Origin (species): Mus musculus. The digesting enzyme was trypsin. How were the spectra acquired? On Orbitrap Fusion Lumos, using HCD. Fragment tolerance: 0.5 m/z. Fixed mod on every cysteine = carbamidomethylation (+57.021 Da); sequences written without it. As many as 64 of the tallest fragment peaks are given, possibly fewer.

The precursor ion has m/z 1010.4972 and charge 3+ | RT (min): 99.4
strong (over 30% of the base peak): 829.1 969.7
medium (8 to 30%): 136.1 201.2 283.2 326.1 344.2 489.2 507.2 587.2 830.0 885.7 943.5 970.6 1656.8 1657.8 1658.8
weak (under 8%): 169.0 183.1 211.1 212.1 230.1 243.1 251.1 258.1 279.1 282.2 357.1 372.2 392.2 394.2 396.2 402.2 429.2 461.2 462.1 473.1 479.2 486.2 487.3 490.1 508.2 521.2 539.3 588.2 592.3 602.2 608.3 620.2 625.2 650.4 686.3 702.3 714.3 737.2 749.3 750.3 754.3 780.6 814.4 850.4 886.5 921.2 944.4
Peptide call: EVDYLETQNPALPCVELDEKVTGGPGAK
Probability correct: 99%
Mods: only the fixed ones; Chemical formula: C131H209N33O47S; Theoretical neutral mass: 3028.4699 Da; Explained intensity: 65%; Cleavages seen: 16 of 27; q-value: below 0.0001; From protein: Olfactomedin-like protein 3 (Olfml3, Q8BK62); Position in protein: 93-120; Taxon: Mus musculus; Order taken from the database: E1-D3, Q8-N9, P10-A11, C14-D18, P25-K28
Peak identities: 372.2 y4 | 429.2 y5 | 486.2 y6 | 587.2 y7 | 686.3 y8 | 814.4 y9 | 943.5 y10 | 780.6 y15++ | 1656.8 y16 | 829.1 y16++ | 885.7 y17++ | 969.7 y19++ | 344.2 b3 | 507.2 b4 | 620.2 b5 | 749.3 b6 | 850.4 b7 | 258.1 y3-NH3 | 211.1 b2-H2O | 326.1 b3-H2O | 489.2 b4-H2O | 602.2 b5-H2O | 479.2 a4 | 592.3 a5 | 201.2 a2 or y2-NH3 | 136.1 imm Y | 490.1 b4-H2O 13C | 508.2 b4 13C | 588.2 y7 13C | 944.4 y10 13C | 1657.8 y16 13C